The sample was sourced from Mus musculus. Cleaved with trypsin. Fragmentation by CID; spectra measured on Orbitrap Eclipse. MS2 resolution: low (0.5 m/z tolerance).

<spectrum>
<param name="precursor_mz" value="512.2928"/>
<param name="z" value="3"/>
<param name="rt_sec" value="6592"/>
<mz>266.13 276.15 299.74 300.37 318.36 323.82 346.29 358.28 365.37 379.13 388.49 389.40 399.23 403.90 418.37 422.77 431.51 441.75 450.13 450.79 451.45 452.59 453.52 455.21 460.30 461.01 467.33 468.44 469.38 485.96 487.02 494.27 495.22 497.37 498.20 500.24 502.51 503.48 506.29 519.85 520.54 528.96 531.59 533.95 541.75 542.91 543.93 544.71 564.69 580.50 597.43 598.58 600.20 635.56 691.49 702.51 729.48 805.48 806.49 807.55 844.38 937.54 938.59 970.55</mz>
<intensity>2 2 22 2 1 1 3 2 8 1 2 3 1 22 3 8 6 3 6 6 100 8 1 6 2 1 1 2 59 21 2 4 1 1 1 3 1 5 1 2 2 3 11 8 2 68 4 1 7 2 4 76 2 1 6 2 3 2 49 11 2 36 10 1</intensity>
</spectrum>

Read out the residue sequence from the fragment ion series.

The precursor appears at m/z 512.2928 with charge 3+; its neutral mass is 1533.857 Da.

Starting from water plus a proton (19.018), the y series reads from the C-terminus:
y1 451.45: +432.43 = K(+304.21)
y2 598.58: +147.13 = F
y3 729.48: +130.90 = M
Final y -> MH+: 805.38 = a gap of unknown composition

Stepping through the b ions from the N-terminus, beginning from a proton (1.007):
b1 418.37: +417.36 = L/I with the terminal +304.21
b2 531.59: +113.22 = L/I
b3 691.49: +159.90 = C(+57.02)
b4 806.49: +115.00 = D
b5 937.54: +131.05 = M
From the end of the b ladder to the whole peptide (MH+, less water): 579.31 = a gap that fits F + K(+304.21), or K(+304.21) + M(+15.99) (order open)

Record: peptide (+304.21)-LLC(+57.02)DMFK(+304.21), matched; mass 1533.854 Da, calculated. Telling L from I takes more than these masses.

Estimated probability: 99%
Peak annotations:
  299.74 y2++
  365.37 y3++
  403.90 b4++
  418.37 b1
  422.77 y4++
  451.45 y1
  452.59 y1 isotope
  460.30 b5-H2O++
  469.38 b5++
  503.48 a2
  531.59 b2
  533.95 b6-H2O++
  542.91 b6++
  598.58 y2
  691.49 b3
  729.48 y3
  806.49 b4
  807.55 b4 isotope
  937.54 b5
  938.59 b5 isotope